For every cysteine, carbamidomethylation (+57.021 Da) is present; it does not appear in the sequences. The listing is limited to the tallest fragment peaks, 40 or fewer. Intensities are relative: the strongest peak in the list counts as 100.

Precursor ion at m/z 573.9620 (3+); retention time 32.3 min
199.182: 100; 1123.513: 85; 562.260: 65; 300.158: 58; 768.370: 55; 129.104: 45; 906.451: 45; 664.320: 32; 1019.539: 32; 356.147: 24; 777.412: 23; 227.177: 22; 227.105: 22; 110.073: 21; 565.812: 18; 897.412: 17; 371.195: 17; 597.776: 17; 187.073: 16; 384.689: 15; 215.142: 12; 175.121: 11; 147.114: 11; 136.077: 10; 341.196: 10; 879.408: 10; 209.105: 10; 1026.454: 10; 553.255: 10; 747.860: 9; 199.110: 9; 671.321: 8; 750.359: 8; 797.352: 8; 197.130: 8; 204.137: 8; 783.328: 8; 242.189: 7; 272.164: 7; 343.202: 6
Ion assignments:
147.11,y1
204.14,y2
341.20,y3
671.32,y6
768.37,y7
384.69,y7 2+
897.41,y8
1026.45,y9
1123.51,y10
562.26,y10 2+
597.78,y11 2+
227.18,b2
129.10,y1-H2O
750.36,y7-H2O
879.41,y8-H2O
553.26,y10-H2O 2+
199.18,a2
187.07,int. GE
199.11,int. PE-CO
227.11,int. PE
300.16,int. IGE
356.15,int. PEE
371.20,int. GELA
110.07,imm H
Candidate peptides:
1. LIGELAPEEPSQDHGK (confidence 0.99)
Modifications: none
Chemical formula: C74H118N20O27
Calculated monoisotopic mass: 1718.8475 Da
Mass error: +9.7 ppm
Backbone bonds with an ion: 10 of 15
Species: Homo sapiens

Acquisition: The sample analysed here came from Homo sapiens. The spectra were recorded with HCD fragmentation.